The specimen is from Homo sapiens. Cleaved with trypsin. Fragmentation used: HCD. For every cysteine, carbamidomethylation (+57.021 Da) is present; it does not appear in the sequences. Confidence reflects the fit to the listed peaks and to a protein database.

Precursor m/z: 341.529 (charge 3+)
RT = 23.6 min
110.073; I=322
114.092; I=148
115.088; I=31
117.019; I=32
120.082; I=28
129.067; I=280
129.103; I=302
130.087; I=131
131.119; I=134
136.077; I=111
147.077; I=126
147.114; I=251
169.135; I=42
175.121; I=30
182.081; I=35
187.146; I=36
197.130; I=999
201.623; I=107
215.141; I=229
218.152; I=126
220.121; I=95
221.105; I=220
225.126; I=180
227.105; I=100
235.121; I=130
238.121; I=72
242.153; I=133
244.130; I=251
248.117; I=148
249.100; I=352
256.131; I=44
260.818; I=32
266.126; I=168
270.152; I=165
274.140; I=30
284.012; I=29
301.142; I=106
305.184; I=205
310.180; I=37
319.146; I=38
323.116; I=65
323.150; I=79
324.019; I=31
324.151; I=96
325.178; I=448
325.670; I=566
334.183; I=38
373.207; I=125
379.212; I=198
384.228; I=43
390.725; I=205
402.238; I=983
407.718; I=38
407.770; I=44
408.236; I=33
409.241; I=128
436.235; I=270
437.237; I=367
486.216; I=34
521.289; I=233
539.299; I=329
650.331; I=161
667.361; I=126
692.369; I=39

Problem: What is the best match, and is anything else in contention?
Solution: EIIQHPSAK - 0.99

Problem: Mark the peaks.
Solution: 147.11 (y1); 218.15 (y2); 305.18 (y3); 402.24 (y4); 201.62 (y4^2+); 539.30 (y5); 270.15 (y5^2+); 667.36 (y6); 334.18 (y6^2+); 390.73 (y7^2+); 260.82 (y7^3+); 129.10 (y1-H2O); 130.09 (y1-NH3); 384.23 (y4-H2O); 521.29 (y5-H2O); 650.33 (y6-NH3); 325.18 (y6-H2O^2+); 325.67 (y6-NH3^2+); 225.13 (b2-H2O); 215.14 (a2); 235.12 (int. HP); 238.12 (int. PSA-H2O); 242.15 (int. IQ); 256.13 (int. PSA); 266.13 (int. QH); 379.21 (int. IQH); 110.07 (imm(H))